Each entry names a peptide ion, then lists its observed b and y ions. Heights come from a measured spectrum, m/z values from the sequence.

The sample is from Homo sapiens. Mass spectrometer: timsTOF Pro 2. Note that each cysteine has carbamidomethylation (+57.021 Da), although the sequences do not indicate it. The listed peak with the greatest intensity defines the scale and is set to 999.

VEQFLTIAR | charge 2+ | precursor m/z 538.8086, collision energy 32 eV
977.541/167 [y_8+];
848.499/406 [y_7+];
831.461/110 [b_7+];
720.440/875 [y_6+];
617.329/126 [b_5+];
573.372/999 [y_5+];
504.245/123 [b_4+];
460.288/753 [y_4+];
359.240/245 [y_3+];
357.177/232 [b_3+];
246.156/105 [y_2+];
229.118/99 [b_2+]

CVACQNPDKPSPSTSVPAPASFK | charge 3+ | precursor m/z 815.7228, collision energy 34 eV
1372.711/259 [y_14+];
1257.535/206 [b_11+];
1188.626/153 [y_12+];
1093.531/255 [y_21++];
1073.450/387 [b_9+];
1058.012/271 [y_20++];
1004.541/67 [y_10+];
977.997/247 [y_19++];
913.968/185 [y_18++];
903.493/308 [y_9+];
864.888/424 [b_16++];
856.946/239 [y_17++];
816.461/279 [y_8+];
815.353/171 [b_15++];
771.837/314 [b_14++];
750.906/269 [y_15++];
733.276/440 [b_6+];
721.314/430 [b_13++];
717.393/999 [y_7+];
686.859/332 [y_14++];
677.798/241 [b_12++];
629.271/308 [b_11++];
620.340/296 [y_6+];
619.233/171 [b_5+];
594.817/363 [y_12++];
585.755/265 [b_10++];
549.303/271 [y_5+];
491.174/177 [b_4+];
408.734/245 [y_8++];
381.213/241 [y_3+];
331.143/339 [b_3+];
260.106/324 [b_2+]

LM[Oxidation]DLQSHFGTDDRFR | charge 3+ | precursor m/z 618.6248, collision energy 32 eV
870.892/268 [y_14++];
866.411/211 [y_7+];
797.374/374 [y_13++];
766.844/204 [b_13++];
739.860/999 [y_12++];
704.328/76 [b_6+];
683.318/234 [y_11++];
631.280/174 [b_11++];
619.289/271 [y_10++];
593.315/141 [y_4+];
575.773/249 [y_9++];
507.244/330 [y_8++];
489.238/214 [b_4+];
478.288/163 [y_3+];
376.154/133 [b_3+];
297.161/150 [y_4++]

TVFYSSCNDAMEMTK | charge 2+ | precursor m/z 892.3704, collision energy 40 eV
1583.617/887 [y_13+];
1436.549/420 [y_12+];
1273.486/516 [y_11+];
1186.454/330 [y_10+];
1099.422/542 [y_9+];
939.391/484 [y_8+];
845.350/696 [b_7+];
825.348/999 [y_7+];
710.321/361 [y_6+];
639.284/887 [y_5+];
598.287/436 [b_5+];
511.255/962 [b_4+];
508.244/696 [y_4+];
379.201/946 [y_3+];
348.192/935 [b_3+];
248.160/898 [y_2+]

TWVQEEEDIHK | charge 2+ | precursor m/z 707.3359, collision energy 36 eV
1126.537/674 [y_9+];
1027.469/999 [y_8+];
1017.416/374 [b_8+];
902.389/791 [b_7+];
899.411/680 [y_7+];
770.368/686 [y_6+];
644.304/662 [b_5+];
641.325/821 [y_5+];
515.261/306 [b_4+];
512.283/711 [y_4+];
397.256/656 [y_3+];
387.203/484 [b_3+];
288.134/858 [b_2+]

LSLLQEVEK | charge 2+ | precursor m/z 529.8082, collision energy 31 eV
945.525/797 [y_8+];
858.493/471 [y_7+];
745.409/999 [y_6+];
684.393/619 [b_6+];
632.325/864 [y_5+];
555.350/624 [b_5+];
504.266/783 [y_4+];
375.224/975 [y_3+];
314.207/629 [b_3+];
276.155/629 [y_2+]

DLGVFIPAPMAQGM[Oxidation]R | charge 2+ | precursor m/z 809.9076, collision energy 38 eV
1234.607/469 [y_11+];
1087.539/238 [y_10+];
974.455/489 [y_9+];
910.503/300 [b_9+];
806.365/183 [y_7+];
709.312/303 [y_6+];
645.361/999 [b_6+];
532.277/834 [b_5+];
507.234/451 [y_4+];
385.208/596 [b_4+];
286.140/286 [b_3+];
229.118/496 [b_2+]

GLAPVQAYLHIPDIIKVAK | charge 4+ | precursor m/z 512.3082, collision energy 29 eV
1133.704/379 [y_10+];
883.561/493 [y_8+];
671.481/391 [y_6+];
567.356/999 [y_10++];
445.313/602 [y_4+];
442.284/788 [y_8++]